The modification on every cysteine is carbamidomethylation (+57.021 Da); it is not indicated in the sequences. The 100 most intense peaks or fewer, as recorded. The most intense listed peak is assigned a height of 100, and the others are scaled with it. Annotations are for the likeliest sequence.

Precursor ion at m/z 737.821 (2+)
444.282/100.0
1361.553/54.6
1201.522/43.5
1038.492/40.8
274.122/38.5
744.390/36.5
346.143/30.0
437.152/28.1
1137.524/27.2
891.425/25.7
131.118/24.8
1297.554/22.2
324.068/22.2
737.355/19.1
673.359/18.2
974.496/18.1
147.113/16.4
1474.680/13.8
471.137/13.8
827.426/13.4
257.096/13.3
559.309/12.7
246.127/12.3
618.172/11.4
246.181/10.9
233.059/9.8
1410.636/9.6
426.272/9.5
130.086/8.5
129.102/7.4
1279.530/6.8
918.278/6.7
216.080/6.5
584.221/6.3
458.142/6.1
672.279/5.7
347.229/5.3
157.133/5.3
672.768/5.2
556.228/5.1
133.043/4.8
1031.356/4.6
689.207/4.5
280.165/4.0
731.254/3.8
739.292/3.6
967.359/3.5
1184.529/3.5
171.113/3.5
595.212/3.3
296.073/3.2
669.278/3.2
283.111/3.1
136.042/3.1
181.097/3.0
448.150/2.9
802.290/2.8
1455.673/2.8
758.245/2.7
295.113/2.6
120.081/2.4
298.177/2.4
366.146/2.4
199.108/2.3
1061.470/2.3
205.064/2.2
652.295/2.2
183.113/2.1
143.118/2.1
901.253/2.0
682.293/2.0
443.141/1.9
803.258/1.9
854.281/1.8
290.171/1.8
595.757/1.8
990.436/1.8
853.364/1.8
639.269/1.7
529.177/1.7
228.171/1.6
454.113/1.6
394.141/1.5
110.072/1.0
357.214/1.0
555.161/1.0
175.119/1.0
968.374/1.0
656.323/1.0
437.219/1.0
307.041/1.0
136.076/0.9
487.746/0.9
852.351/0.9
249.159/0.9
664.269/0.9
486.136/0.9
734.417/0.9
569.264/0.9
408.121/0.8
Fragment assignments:
120.081 → imm F
129.102 → y1-18
130.086 → y1-17
133.043 → imm C(cam)
147.113 → y1
171.113 → internal PT-28
181.097 → internal PT-18
199.108 → internal PT
228.171 → y2-18
246.127 → a2
246.181 → y2
274.122 → b2
280.165 → internal PTV-18
295.113 → internal FM[Oxidation]
296.073 → internal CM[Dioxidation]-28
298.177 → internal PTV
324.068 → internal CM[Dioxidation]
347.229 → y3
366.146 → internal FM[Oxidation]A
426.272 → y4-18
437.152 → b3
444.282 → y4
448.150 → internal M[Oxidation]AND
458.142 → internal M[Dioxidation]FM[Oxidation]
471.137 → internal CM[Dioxidation]F
529.177 → internal M[Dioxidation]FM[Oxidation]A
556.228 → a4
559.309 → y5
584.221 → b4
618.172 → internal CM[Dioxidation]FM[Oxidation]
656.323 → y6-17
672.279 → y11-18^2
672.768 → y11-17^2
731.254 → b5
744.390 → y7
802.290 → b6
827.426 → y8-64
891.425 → y8
967.359 → b8-64
974.496 → y9-64
1031.356 → b8
1038.492 → y9
1137.524 → y10-64
1201.522 → y10
1297.554 → y11-64
1361.553 → y11
Peptide candidates: {"ICM[Dioxidation]FM[Oxidation]ANDPTVK": "high, 90%"}
Modifications: dioxidation on M3 and oxidation on M5
Order not shown by the fragments: none

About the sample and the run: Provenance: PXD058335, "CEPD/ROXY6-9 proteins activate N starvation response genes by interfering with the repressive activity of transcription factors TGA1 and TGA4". Organism: Arabidopsis thaliana. The peptides come from proteins digested with trypsin. The instrument was Q Exactive HF. The peak lists were processed by MaxQuant, which moves fragments of known charge to their 1+ m/z.